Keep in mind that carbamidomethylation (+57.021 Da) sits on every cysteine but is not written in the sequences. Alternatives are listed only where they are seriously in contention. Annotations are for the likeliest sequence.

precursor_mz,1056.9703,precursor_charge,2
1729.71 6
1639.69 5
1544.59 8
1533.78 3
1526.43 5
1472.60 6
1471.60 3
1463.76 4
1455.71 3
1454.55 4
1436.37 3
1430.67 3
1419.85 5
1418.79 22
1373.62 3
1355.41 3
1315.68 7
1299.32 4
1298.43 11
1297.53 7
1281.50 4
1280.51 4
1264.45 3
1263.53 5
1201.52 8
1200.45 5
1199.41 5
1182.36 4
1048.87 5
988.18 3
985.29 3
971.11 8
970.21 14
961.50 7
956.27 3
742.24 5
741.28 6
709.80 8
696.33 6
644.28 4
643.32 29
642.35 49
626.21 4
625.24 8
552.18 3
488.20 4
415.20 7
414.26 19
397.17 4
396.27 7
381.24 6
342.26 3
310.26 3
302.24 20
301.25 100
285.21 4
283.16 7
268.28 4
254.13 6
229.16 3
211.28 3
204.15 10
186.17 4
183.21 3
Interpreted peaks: 301.25: y3 | 642.35: y6 | 414.26: y4 | 970.21: y17++ | 204.15: y2 | 625.24: y6-NH3 | 1297.53: y11-NH3 | 283.16: y3-H2O | 396.27: y4-H2O | 415.20: y4 isotope | 254.13: b3-H2O | 741.28: y7 | 1454.55: b13-NH3 | 626.21: y6-NH3 isotope | 186.17: y2-H2O | 1471.60: b13 | 1455.71: b13-NH3 isotope | 1355.41: b12-NH3 | 1373.62: b13-H3PO4 | 552.18: b6-H2O
Matches: {"SSPLGQNDNS[+79.9663]EYVPMLPGK": "outside chance", "SSPLGQNDNSEY[+79.9663]VPMLPGK": "outside chance", "SS[+79.9663]PLGQNDNSEYVPMLPGK": "outside chance", "S[+79.9663]SPLGQNDNSEYVPMLPGK": "outside chance"}
Taxon: Homo sapiens | Neutral mass: 2111.926 Da

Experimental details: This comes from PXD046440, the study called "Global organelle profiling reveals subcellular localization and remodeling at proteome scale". Species in the dataset: Homo sapiens and Human coronavirus OC43. Sample details: strain: HEK293; material: cells. The protease here was trypsin. MS2 spectra: HCD, acquired on Orbitrap Fusion Lumos. Expect fragment mass errors of up to 0.5 m/z.